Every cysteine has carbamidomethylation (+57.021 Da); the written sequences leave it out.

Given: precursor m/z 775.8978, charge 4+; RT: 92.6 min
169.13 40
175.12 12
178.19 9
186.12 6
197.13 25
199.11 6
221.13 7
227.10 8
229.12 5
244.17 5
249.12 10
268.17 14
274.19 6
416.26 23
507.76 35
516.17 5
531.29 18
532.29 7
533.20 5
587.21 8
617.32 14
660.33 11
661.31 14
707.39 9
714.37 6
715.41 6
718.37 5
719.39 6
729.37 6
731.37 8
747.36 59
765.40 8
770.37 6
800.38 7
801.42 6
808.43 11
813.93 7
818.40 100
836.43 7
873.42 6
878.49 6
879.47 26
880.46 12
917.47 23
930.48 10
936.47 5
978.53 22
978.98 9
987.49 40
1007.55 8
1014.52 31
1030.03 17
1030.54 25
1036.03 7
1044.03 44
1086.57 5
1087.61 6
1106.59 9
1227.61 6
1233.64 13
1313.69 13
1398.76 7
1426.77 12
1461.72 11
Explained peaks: 169.13: internal-PV-CO, 175.12: y1, 186.12: internal-GK, 197.13: internal-PV, 229.12: b2, 268.17: internal-GLP, 416.26: y4, 507.76: y10++, 531.29: y5, 532.29: internal-PHPLS, 533.20: b5, 660.33: y6, 661.31: b6, 729.37: y7-H2O, 731.37: b14++, 747.36: y7, 800.38: y8-H2O, 818.40: y8, 836.43: b16++, 880.46: y18-NH3++, 917.47: y9, 930.48: b18++, 978.98: b20-NH3++, 987.49: b20++, 1014.52: y10, 1044.03: b21++, 1227.61: b12, 1461.72: b14
First choice: LDSCGKPGELGLPHPLSTGGLPVASEDGALR
ID confidence: confident, 99%
Competing matches: nothing close
Formula: C133H218N38O45S
Backbone bonds with an ion: 16 of 30
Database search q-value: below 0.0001
Protein match: Solute carrier family 41 member 3 (SLC41A3, Q96GZ6)
Location: 11-41
Species: Homo sapiens
Order not fixed by the main ion series: L1-D2, S3-G5, P7-L12, P13-H14, P15-L16, S17-T18, G28-L30

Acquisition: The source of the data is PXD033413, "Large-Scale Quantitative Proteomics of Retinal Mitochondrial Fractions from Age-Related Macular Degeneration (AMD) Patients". Source organism: Homo sapiens. The sample: material: retinal pigment epithelium, organelle-enriched fraction; clinical group: early AMD (Minnesota Grading System stage 2). Protein digestion was performed with trypsin. Which instrument? Orbitrap Fusion Lumos.